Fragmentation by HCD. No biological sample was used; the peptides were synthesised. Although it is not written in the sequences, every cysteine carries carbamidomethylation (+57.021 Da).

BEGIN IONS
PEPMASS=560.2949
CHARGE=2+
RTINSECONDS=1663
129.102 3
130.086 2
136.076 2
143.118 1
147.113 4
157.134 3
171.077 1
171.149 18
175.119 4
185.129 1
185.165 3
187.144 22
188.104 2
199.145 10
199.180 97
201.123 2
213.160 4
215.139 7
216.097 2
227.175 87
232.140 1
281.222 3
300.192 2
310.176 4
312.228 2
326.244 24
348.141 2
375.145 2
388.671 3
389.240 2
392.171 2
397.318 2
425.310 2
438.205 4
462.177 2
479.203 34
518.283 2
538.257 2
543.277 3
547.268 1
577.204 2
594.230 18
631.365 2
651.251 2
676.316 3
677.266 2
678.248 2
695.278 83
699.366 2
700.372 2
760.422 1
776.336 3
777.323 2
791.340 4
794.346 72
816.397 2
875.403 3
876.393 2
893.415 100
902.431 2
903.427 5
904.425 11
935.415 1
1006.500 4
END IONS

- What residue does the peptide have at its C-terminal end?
  R (arginine).

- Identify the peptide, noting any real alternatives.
  1. LIVVTDSCGR [99%]

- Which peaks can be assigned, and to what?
  175.119 = y1, 232.140 = y2, 392.171 = y3, 479.203 = y4, 594.230 = y5, 695.278 = y6, 348.141 = y6²⁺, 794.346 = y7, 893.415 = y8, 1006.500 = y9, 227.175 = b2, 326.244 = b3, 425.310 = b4, 375.145 = y3-NH3, 462.177 = y4-NH3, 577.204 = y5-NH3, 677.266 = y6-H2O, 678.248 = y6-NH3, 776.336 = y7-H2O, 777.323 = y7-NH3, 388.671 = y7-H2O²⁺, 875.403 = y8-H2O, 876.393 = y8-NH3, 438.205 = y8-H2O²⁺, 199.180 = a2, 397.318 = a4, 171.149 = int(VV-CO), 185.165 = int(IV-CO), 199.145 = int(VV), 201.123 = int(VT), 213.160 = int(IV), 300.192 = int(VVT), 312.228 = int(IVV)

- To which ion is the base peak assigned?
  mz=893.415; ion=y8; description=the last 8 residues (VVTDSCGR), charge 1+